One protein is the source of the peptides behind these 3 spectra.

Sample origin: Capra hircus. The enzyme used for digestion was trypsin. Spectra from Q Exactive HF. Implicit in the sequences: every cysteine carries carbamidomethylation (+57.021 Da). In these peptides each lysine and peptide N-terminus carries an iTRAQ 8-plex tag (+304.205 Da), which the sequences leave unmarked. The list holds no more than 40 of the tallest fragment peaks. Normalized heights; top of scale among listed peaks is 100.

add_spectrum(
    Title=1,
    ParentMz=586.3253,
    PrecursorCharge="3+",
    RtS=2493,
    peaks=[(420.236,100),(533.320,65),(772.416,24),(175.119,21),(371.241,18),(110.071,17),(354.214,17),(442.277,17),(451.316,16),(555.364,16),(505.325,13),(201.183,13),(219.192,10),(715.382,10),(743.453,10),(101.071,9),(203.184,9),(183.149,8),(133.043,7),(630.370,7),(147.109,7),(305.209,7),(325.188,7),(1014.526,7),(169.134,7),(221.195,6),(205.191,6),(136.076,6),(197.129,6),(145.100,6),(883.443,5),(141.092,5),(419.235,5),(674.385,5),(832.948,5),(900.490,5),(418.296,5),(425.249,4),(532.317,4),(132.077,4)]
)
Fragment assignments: 175.119 -> y1 +R | 371.241 -> y3 +PV | 442.277 -> y4 +A | 555.364 -> y5 +L | 715.382 -> y6 +C | 772.416 -> y7 +G | 900.490 -> y8 +Q | 1014.526 -> y9 +N | 420.236 -> b1 +D | 533.320 -> b2 +I | 630.370 -> b3 +P | 743.453 -> b4 +L | 354.214 -> y3-NH3 | 425.249 -> y4-NH3 | 883.443 -> y8-NH3 | 505.325 -> a2 | 169.134 -> internal PV-CO | 197.129 -> internal PV | 325.188 -> internal PLN | 101.071 -> imm Q | 133.043 -> imm C(cam)
Top hit: DIPLNQGCLAPVR - 99%

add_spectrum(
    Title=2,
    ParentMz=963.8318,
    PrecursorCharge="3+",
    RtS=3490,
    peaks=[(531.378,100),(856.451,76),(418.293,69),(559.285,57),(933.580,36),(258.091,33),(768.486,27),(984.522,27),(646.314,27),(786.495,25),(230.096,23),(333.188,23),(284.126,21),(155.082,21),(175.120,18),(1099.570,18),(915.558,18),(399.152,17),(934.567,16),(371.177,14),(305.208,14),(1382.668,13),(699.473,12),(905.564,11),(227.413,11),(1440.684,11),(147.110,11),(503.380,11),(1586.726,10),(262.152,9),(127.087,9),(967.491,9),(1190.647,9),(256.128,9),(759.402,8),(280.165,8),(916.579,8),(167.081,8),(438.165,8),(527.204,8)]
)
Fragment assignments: 175.120 -> y1 +R | 262.152 -> y2 +S | 333.188 -> y3 +A | 559.285 -> y5 +PE | 646.314 -> y6 +S | 759.402 -> y7 +L | 856.451 -> y8 +P | 984.522 -> y9 +Q | 1382.668 -> y13 | 1586.726 -> y15 +FG | 418.293 -> b1 +L | 531.378 -> b2 +L | 699.473 -> b4 +PA | 786.495 -> b5 +S | 933.580 -> b6 +F | 1190.647 -> b8 +PC | 967.491 -> y9-NH3 | 768.486 -> b5-H2O | 915.558 -> b6-H2O | 503.380 -> a2 | 127.087 -> internal GP-CO | 155.082 -> internal GP | 230.096 -> internal PC-CO | 256.128 -> internal PAS | 258.091 -> internal PC | 284.126 -> internal PGE | 371.177 -> internal PCI | 399.152 -> internal PGED
Top hit: LLPASFPCIFGPGEDQPLSPEASR - 99%

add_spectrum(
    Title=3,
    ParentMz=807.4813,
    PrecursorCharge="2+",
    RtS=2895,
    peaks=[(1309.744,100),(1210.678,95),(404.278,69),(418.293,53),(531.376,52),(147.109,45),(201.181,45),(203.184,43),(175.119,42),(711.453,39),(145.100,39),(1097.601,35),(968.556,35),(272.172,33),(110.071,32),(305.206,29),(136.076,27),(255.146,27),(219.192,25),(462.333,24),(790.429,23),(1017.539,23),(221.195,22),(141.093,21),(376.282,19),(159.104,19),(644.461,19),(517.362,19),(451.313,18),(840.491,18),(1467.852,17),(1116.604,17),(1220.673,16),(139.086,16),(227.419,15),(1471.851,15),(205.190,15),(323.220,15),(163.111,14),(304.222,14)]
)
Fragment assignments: 175.119 -> y1 +R | 272.172 -> y2 +P | 711.453 -> y7 | 840.491 -> y8 +E | 968.556 -> y9 +Q | 1097.601 -> y10 +E | 1210.678 -> y11 +L | 404.278 -> b1 +V | 517.362 -> b2 +L | 1017.539 -> b7 | 1116.604 -> b8 +V | 255.146 -> y2-NH3 | 376.282 -> a1
Top hit: VLEQEGGVLLPR - 99%

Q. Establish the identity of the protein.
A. 5-oxoprolinase, ATP-hydrolysing (OPLAH, A0A452EWT7).

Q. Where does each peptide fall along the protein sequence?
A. VLEQEGGVLLPR (54-65), LLPASFPCIFGPGEDQPLSPEASR (401-424), DIPLNQGCLAPVR (1045-1057).

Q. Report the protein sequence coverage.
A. Covered: 49 of 1287 residues = 4%.